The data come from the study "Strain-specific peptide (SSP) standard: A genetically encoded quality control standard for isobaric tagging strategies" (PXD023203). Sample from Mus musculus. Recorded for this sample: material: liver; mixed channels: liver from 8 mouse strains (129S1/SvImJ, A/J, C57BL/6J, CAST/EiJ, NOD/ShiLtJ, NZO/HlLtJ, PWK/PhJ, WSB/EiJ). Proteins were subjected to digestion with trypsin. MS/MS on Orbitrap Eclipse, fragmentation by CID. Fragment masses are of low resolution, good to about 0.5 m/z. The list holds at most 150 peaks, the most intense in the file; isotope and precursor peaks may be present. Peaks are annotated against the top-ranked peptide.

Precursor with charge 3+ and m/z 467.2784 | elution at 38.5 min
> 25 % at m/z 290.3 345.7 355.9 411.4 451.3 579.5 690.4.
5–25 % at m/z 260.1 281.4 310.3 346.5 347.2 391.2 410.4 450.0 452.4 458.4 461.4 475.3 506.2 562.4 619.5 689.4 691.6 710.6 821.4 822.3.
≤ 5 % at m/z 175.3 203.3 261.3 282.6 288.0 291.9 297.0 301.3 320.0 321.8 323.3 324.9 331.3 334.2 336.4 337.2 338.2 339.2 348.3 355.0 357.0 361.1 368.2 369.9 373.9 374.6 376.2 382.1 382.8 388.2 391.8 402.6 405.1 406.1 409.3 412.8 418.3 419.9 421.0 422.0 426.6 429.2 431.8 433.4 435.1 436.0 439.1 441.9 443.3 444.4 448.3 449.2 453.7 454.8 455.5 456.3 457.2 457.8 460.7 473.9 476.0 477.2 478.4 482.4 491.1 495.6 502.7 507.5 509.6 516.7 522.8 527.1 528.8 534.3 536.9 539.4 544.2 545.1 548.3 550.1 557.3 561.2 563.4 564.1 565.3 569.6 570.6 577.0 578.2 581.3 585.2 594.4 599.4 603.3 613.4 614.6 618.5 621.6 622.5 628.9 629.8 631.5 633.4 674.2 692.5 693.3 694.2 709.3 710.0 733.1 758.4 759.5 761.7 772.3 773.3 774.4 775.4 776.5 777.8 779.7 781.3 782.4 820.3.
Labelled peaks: 451.3: y1 +K[+304.2071]; 579.5: y2 +Q; 290.3: y2 2+; 710.6: y3 +M; 355.9: y3 2+; 391.2: y4 2+ +A; 506.2: b2 +[+304.2071]-SN; 619.5: b3 +I; 310.3: b3 2+; 690.4: b4 +A; 345.7: b4 2+; 821.4: b5 +M; 411.4: b5 2+; 475.3: b6 2+ +Q; 562.4: y2-NH3; 461.4: precursor-H2O 3+; 452.4: y1 M+1; 563.4: y2-NH3 M+1; 822.3: b5 M+1
Hits:
#1 [+304.2071]-SNIAMQK[+304.2071] [0.99]
PTMs: a TMTpro tag on the N-terminus and a TMTpro tag on K7 | Chemical formula: C48[13C]14H108N12[15N]4O17S | Precursor mass error: -1.2 ppm | Protein's organism: Mus musculus | Precursor neutral mass: 1398.813 Da | Residues the ladder does not order: S1-N2